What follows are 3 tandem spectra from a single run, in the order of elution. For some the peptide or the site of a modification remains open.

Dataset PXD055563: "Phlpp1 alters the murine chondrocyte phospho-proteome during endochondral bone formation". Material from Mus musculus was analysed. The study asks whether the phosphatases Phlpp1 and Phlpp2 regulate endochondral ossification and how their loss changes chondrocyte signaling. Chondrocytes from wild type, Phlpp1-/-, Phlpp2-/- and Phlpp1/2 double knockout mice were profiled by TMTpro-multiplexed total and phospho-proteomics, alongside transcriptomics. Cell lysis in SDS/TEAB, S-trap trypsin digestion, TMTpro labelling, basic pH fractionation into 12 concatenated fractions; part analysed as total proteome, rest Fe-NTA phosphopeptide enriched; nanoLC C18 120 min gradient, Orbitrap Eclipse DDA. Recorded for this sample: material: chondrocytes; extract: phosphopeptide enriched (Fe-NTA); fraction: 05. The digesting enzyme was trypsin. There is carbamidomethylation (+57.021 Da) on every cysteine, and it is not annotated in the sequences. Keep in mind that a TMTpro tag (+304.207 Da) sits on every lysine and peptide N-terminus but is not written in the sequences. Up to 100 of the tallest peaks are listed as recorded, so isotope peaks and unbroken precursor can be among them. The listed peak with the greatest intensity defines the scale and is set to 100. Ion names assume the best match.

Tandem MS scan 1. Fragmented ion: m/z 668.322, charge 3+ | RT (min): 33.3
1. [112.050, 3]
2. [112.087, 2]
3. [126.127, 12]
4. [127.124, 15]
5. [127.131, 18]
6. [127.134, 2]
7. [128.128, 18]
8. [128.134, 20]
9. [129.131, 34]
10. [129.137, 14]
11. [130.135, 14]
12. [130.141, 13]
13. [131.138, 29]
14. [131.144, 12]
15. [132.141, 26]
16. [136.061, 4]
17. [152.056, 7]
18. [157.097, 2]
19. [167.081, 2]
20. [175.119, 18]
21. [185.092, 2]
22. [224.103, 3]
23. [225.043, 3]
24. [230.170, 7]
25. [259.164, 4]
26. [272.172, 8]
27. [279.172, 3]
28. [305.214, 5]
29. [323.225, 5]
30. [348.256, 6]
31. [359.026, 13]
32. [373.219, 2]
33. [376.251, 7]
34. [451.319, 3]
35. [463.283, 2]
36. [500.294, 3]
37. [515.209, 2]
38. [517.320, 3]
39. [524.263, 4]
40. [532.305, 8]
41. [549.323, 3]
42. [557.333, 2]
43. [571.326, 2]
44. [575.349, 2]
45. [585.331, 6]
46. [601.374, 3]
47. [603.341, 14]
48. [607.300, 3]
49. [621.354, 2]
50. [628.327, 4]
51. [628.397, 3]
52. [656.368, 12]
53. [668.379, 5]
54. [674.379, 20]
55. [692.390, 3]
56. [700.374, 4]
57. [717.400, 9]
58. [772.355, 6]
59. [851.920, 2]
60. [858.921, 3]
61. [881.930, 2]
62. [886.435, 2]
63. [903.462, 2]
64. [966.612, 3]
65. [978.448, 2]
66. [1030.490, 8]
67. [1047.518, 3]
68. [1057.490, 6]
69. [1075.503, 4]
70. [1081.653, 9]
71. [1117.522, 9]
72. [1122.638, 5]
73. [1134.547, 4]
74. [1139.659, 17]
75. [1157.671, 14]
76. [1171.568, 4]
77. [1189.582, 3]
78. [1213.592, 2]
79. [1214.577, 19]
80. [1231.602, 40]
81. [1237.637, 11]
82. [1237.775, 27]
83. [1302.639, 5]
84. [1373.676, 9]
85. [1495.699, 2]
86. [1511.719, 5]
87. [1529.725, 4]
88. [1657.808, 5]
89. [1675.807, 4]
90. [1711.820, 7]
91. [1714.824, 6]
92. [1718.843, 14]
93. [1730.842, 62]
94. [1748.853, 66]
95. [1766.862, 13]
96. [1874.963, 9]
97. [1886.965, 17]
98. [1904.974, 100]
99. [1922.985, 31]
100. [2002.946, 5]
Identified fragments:
* 1231.602 = y12+
* 129.131 = reporter
* 131.138 = reporter
* 132.141 = reporter
* 128.134 = reporter
* 674.379 = b5-H3PO4+
* 1214.577 = y12-NH3+
* 127.131 = reporter
* 128.128 = reporter
* 175.119 = y1+
* 127.124 = reporter
* 129.137 = reporter
* 130.135 = reporter
* 603.341 = b4-H3PO4+
* 130.141 = reporter
* 126.127 = reporter
* 131.144 = reporter
* 717.400 = y6+
* 1373.676 = y14+
* 1117.522 = y11-NH3+
* 1030.490 = y10-NH3+
* 532.305 = b3-H3PO4+
* 376.251 = b1+
* 348.256 = a1+
* 772.355 = b5+
* 2002.946 = prec+
* 1302.639 = y13+
* 305.214 = whole tag
* 1134.547 = y11+
* 700.374 = y6-NH3+
* 259.164 = y4++
* 1529.725 = y16-H3PO4+
* 524.263 = y10++
* 1047.518 = y10+
* 517.320 = y4+
* 607.300 = y12-H2O++
* 500.294 = y4-NH3+
* 903.462 = y8+
* 1213.592 = y12-H2O+
* 127.134 = reporter
* 886.435 = y8-NH3+
* 112.087 = immonium R-NH3
* 515.209 = internal PSGSGE
* 463.283 = b2+
Likeliest peptide: ASS(+79.97)AAPSGSGEAESVRR (confidence 98%)
Modifications: phosphorylation on S3
Explained intensity: 45%
Backbone bonds with an ion: 11 of 16
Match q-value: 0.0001
From protein: Pantothenate kinase 2, mitochondrial (Pank2, Q7M753)

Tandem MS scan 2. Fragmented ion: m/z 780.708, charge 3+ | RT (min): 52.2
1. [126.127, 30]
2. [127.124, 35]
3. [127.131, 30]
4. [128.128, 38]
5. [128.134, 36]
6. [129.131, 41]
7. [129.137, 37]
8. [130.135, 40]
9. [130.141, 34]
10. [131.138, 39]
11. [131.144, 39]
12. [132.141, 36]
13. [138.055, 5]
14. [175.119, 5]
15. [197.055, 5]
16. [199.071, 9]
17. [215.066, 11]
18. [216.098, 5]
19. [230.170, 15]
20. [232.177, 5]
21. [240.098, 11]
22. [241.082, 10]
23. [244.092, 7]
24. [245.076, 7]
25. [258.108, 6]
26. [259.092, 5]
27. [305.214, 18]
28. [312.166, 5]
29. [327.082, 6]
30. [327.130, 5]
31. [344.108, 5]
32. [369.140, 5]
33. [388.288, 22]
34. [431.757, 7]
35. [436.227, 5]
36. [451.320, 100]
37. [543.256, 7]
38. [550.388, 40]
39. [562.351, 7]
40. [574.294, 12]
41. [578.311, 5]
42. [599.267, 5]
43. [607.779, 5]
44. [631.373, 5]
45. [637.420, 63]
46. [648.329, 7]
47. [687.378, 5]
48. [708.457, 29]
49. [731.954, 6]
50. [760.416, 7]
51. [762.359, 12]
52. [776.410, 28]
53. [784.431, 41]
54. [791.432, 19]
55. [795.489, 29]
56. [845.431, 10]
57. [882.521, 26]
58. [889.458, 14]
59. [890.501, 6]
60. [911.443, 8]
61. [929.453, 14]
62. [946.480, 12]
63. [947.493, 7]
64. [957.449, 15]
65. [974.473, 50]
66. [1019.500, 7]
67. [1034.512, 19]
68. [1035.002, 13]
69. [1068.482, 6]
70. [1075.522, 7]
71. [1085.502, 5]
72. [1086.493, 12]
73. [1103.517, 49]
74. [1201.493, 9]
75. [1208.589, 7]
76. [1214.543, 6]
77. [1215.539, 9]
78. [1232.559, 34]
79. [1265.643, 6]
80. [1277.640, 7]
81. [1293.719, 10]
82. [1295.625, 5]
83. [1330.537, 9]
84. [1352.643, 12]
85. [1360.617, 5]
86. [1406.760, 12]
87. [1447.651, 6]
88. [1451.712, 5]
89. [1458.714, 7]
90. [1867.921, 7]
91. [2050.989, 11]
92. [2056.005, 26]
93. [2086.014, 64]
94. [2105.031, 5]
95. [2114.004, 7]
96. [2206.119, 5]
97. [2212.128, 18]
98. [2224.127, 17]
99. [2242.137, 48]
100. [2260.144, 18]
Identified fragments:
* 129.131 = reporter
* 784.431 = y8+
* 130.135 = reporter
* 131.138 = reporter
* 131.144 = reporter
* 128.128 = reporter
* 129.137 = reporter
* 128.134 = reporter
* 132.141 = reporter
* 127.124 = reporter
* 130.141 = reporter
* 127.131 = reporter
* 126.127 = reporter
* 791.432 = b5-H3PO4+
* 305.214 = whole tag
* 574.294 = y6+
* 1352.643 = y14+
* 1458.714 = b12-H3PO4+
* 1208.589 = y12+
* 648.329 = b11-H3PO4++
* 890.501 = b6-H3PO4+
* 1451.712 = y15+
* 687.378 = y7+
* 175.119 = y1+
* 1295.625 = y13+
* 312.166 = y3-NH3+
Likeliest peptide: SRSSS(+79.97)VGSSSSYPISSAGPR (confidence 35%); or SRSS(+79.97)SVGSSSSYPISSAGPR (confidence 20%); or S(+79.97)RSSSVGSSSSYPISSAGPR (confidence 15%); or SRS(+79.97)SSVGSSSSYPISSAGPR (confidence 15%)
From protein: Plectin (Plec, Q9QXS1)

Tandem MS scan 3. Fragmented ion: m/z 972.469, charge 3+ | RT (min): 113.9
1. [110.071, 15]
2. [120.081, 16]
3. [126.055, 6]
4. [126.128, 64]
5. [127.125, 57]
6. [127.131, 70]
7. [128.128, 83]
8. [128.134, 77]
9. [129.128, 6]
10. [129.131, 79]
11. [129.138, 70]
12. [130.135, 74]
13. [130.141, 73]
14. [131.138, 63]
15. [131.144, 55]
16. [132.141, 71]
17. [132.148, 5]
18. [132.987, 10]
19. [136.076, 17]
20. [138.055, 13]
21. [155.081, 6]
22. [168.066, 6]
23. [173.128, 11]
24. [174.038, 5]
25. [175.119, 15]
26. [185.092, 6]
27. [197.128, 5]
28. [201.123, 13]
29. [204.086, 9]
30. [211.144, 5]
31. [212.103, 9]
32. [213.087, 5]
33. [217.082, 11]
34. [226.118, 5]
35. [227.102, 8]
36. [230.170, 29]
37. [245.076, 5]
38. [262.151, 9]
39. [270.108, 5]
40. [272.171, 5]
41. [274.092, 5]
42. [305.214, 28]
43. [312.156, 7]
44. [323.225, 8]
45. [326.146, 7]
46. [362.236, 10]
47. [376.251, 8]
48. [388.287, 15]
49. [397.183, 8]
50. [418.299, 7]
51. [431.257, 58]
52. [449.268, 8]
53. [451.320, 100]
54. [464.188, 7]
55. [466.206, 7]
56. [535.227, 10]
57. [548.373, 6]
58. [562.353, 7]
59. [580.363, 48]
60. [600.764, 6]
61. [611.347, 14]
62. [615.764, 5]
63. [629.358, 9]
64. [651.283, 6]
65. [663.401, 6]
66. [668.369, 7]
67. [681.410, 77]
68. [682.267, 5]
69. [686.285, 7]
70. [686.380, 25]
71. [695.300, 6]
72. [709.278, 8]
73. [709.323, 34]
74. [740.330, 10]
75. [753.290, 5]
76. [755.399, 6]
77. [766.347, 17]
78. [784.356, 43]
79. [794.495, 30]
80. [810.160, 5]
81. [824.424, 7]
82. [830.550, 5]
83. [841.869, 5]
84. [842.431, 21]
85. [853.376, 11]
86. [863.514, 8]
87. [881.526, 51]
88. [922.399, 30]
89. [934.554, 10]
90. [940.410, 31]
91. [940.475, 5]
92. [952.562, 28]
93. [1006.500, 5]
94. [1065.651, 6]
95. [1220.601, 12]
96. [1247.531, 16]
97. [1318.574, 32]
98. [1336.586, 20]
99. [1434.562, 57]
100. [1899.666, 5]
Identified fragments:
* 451.320 = y1+
* 128.128 = reporter
* 129.131 = reporter
* 128.134 = reporter
* 681.410 = y3+
* 130.135 = reporter
* 130.141 = reporter
* 132.141 = reporter
* 127.131 = reporter
* 129.138 = reporter
* 126.128 = reporter
* 131.138 = reporter
* 431.257 = b2-H3PO4+
* 1434.562 = b11+
* 127.125 = reporter
* 131.144 = reporter
* 881.526 = y5+
* 580.363 = y2+
* 784.356 = b5+
* 709.323 = b4-H2O+
* 940.410 = b7-H3PO4+
* 794.495 = y4+
* 952.562 = y6+
* 305.214 = whole tag
* 686.380 = b5-H3PO4+
* 1336.586 = b11-H3PO4+
* 766.347 = b5-H2O+
* 201.123 = internal LS
* 173.128 = internal LS-CO
* 853.376 = b6-H2O+
* 217.082 = internal SE
* 934.554 = y6-H2O+
* 362.236 = b1+
* 212.103 = internal PN
* 629.358 = b4-H3PO4+
* 397.183 = internal PNNA
* 863.514 = y5-H2O+
* 562.353 = y2-H2O+
* 326.146 = internal PNN
* 663.401 = y3-H2O+
* 129.128 = reporter
* 1065.651 = y7+
* 132.148 = reporter
Likeliest peptide: GS(+79.97)PTGSS(+79.97)PNNASELSLASLTEK (confidence 75%); or GS(+79.97)PTGS(+79.97)SPNNASELSLASLTEK (confidence 20%)
From protein: Cytospin-B (Specc1, Q5SXY1)